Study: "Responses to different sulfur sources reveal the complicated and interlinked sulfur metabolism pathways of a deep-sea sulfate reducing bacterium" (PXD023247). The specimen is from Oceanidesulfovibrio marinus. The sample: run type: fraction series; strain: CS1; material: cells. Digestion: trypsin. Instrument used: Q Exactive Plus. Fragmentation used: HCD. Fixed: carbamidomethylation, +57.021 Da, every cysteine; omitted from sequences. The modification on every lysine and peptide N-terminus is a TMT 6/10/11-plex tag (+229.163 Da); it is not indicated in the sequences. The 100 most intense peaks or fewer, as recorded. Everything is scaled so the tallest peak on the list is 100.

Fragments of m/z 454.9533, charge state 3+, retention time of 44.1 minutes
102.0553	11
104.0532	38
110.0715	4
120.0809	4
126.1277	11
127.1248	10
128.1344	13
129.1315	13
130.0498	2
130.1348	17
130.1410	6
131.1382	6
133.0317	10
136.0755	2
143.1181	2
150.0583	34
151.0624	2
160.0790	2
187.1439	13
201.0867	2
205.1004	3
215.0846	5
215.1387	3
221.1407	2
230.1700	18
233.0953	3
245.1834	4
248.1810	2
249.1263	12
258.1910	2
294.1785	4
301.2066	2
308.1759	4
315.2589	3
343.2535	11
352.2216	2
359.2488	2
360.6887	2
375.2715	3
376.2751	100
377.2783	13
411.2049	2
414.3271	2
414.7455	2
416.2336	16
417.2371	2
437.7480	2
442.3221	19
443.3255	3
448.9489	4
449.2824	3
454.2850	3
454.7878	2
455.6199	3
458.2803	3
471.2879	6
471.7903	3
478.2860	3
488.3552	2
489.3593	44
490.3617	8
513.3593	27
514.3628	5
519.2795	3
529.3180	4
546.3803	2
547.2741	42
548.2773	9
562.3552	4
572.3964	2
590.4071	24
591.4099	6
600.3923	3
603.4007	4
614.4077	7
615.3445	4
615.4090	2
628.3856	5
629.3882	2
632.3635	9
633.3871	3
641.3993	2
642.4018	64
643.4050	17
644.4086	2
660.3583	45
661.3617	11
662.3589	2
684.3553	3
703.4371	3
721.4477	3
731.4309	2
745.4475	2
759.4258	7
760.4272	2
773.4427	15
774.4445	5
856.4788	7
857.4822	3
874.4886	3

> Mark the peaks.
  376.2751 y1 +K
  489.3593 y2 +L
  245.1834 y2²⁺
  590.4071 y3 +T
  721.4477 y4 +M
  343.2535 b1 +L
  442.3221 b2 +V
  513.3593 b3 +A
  642.4018 b4 +E
  773.4427 b5 +M
  874.4886 b6 +T
  359.2488 y1-NH3
  572.3964 y3-H2O
  703.4371 y4-H2O
  352.2216 y4-H2O²⁺
  856.4788 b6-H2O
  315.2589 a1
  414.3271 a2
  614.4077 a4
  745.4475 a5
  448.9489 precursor-H2O³⁺
  187.1439 internal-TL-CO
  201.0867 internal-AE
  205.1004 internal-MT-CO
  215.0846 internal-MT-H2O
  215.1387 internal-TL
  233.0953 internal-MT
  102.0553 immonium E
  104.0532 immonium M
  230.1700 intact tag
  126.1277 reporter ion
  127.1248 reporter ion
  128.1344 reporter ion
  129.1315 reporter ion
  130.1348 reporter ion
  130.1410 reporter ion
  131.1382 reporter ion
  377.2783 y1+i
  443.3255 b2+i
  449.2824 precursor-H2O³⁺+i
  490.3617 y2+i
  514.3628 b3+i
  591.4099 y3+i
  615.4090 a4+i
  643.4050 b4+i
  644.4086 b4+2i
  774.4445 b5+i
  857.4822 b6-H2O+i

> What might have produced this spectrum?
LVAEMTLK - 0.99

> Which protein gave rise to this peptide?
ABC transporter substrate-binding protein (E8L03_15205, A0ABX6NKN9), residues 49 to 56 (shared; other genes: 1).